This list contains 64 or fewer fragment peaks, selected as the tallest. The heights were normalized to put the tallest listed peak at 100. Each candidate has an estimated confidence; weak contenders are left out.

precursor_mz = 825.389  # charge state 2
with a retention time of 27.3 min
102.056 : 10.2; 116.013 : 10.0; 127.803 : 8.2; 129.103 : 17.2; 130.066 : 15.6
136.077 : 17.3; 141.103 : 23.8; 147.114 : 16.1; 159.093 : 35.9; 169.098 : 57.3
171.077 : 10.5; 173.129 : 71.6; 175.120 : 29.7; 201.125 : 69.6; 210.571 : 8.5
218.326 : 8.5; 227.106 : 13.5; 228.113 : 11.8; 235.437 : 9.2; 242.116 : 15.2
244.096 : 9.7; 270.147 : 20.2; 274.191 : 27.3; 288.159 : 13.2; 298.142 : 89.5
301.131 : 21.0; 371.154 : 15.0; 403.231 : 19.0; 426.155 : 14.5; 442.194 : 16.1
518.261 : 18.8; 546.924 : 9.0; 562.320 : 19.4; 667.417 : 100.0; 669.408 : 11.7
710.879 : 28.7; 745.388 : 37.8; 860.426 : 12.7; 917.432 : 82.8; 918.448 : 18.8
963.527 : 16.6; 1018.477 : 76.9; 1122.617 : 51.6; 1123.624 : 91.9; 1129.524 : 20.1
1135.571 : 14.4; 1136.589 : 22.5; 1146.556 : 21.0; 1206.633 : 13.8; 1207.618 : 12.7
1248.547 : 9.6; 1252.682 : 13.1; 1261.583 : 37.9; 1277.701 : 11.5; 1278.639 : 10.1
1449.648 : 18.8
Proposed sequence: SLSTDQTGDNLDEVR, probability 99%
Molecular formula: C65H108N20O30 | Share of listed intensity explained: 40% | Bonds covered: 12 of 14 | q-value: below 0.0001 | Source protein: [Pyruvate dehydrogenase [acetyl-transferring]]-phosphatase 1, mitochondrial (PTC5, Q12511) | Location: 320-334 | Measured neutral mass: 1648.763 Da | Stretches of unproven order: S1-L2, N10-L11
Ion assignments:
102.056 : 10.2 Imm-E; 116.013 : 10.0 none; 127.803 : 8.2 none; 129.103 : 17.2 none; 130.066 : 15.6 none
136.077 : 17.3 none; 141.103 : 23.8 none; 147.114 : 16.1 none; 159.093 : 35.9 none; 169.098 : 57.3 none
171.077 : 10.5 none; 173.129 : 71.6 a2; 175.120 : 29.7 y1; 201.125 : 69.6 b2; 210.571 : 8.5 none
218.326 : 8.5 none; 227.106 : 13.5 none; 228.113 : 11.8 none; 235.437 : 9.2 none; 242.116 : 15.2 none
244.096 : 9.7 none; 270.147 : 20.2 b3-H2O; 274.191 : 27.3 y2; 288.159 : 13.2 b3; 298.142 : 89.5 none
301.131 : 21.0 none; 371.154 : 15.0 none; 403.231 : 19.0 y3; 426.155 : 14.5 none; 442.194 : 16.1 none
518.261 : 18.8 y4; 546.924 : 9.0 none; 562.320 : 19.4 none; 667.417 : 100.0 none; 669.408 : 11.7 none
710.879 : 28.7 none; 745.388 : 37.8 y6; 860.426 : 12.7 y7; 917.432 : 82.8 y8; 918.448 : 18.8 none
963.527 : 16.6 none; 1018.477 : 76.9 y9; 1122.617 : 51.6 none; 1123.624 : 91.9 none; 1129.524 : 20.1 y10-NH3
1135.571 : 14.4 none; 1136.589 : 22.5 none; 1146.556 : 21.0 y10; 1206.633 : 13.8 none; 1207.618 : 12.7 none
1248.547 : 9.6 none; 1252.682 : 13.1 none; 1261.583 : 37.9 y11; 1277.701 : 11.5 none; 1278.639 : 10.1 none
1449.648 : 18.8 y13

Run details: The sample originates from Saccharomyces cerevisiae. Sample conditions: material: mitochondria; genotype: wild type; method: Orbitrap Exploris 480, DDA positive mode. The proteins were cleaved with trypsin. Fragmentation type: HCD.